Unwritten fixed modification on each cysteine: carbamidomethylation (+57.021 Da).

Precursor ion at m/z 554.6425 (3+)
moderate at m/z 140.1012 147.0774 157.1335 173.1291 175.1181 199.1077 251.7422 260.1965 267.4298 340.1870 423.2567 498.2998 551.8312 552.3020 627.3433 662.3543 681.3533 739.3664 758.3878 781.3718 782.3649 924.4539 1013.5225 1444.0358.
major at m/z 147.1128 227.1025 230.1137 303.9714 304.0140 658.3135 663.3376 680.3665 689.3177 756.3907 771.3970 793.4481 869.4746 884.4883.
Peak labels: 147.1128 y(1), 260.1965 y(2), 423.2567 y(3), 498.2998 b(5), 552.3020 y(4), 627.3433 b(6), 662.3543 y(5)-18, 663.3376 y(5)-17, 680.3665 y(5), 739.3664 b(7)-17, 756.3907 b(7), 793.4481 y(6), 869.4746 b(8)
Match: KGIQAEEILQEYLK 99%
Calculated mass: 1660.9036 Da | Explained intensity: 46% | Bonds covered: 9 of 13 | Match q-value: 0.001 | Observed mass: 1660.906 Da | Order not shown by the fragments: K1-A5

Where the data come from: The sample comes from Bos taurus. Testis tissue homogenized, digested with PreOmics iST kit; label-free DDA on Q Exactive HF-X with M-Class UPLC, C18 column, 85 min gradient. Sample details: material: testes parenchyma. The sample was digested using trypsin. Precursors were fragmented using HCD.